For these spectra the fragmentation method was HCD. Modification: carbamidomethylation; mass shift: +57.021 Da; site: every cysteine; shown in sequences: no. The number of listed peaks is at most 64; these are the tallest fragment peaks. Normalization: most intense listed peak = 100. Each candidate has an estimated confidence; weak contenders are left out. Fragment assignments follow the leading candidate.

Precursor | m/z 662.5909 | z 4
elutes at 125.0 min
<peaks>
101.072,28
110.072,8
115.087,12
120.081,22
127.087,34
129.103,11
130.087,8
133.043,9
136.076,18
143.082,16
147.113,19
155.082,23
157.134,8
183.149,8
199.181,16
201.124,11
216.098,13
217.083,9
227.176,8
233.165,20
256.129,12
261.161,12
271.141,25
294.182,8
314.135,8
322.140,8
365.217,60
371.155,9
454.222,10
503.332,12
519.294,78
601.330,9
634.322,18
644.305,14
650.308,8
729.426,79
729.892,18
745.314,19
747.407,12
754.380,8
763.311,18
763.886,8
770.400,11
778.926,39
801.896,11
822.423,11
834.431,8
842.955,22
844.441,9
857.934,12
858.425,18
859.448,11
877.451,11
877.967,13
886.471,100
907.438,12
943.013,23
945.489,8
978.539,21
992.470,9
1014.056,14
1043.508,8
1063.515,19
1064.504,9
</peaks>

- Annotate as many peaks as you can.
  * 147.113 = y1+ +K
* 503.332 = y4+ +SIR
* 729.426 = y6+ +PE
* 365.217 = y6++
* 778.926 = y13++
* 842.955 = y14++ +Q
* 886.471 = y15++ +S
* 943.013 = y16++ +I
* 978.539 = y17++ +A
* 1014.056 = y18++ +A
* 155.082 = b2+ +GP
* 256.129 = b3+ +T
* 371.155 = b4+ +D
* 129.103 = y1-H2O+
* 130.087 = y1-NH3+
* 745.314 = b8-H2O+
* 1064.504 = b20-NH3++
* 127.087 = a2+
* 115.087 = int. AA-CO
* 143.082 = int. AA
* 201.124 = int. IS
* 216.098 = int. SQ
* 217.083 = int. TD
* 314.135 = int. PTD
* 322.140 = int. SYA
* 101.072 = Imm-Q
* 136.076 = Imm-Y

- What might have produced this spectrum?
  GPTDSYAAISQVDRLQSEPESIRK, 99%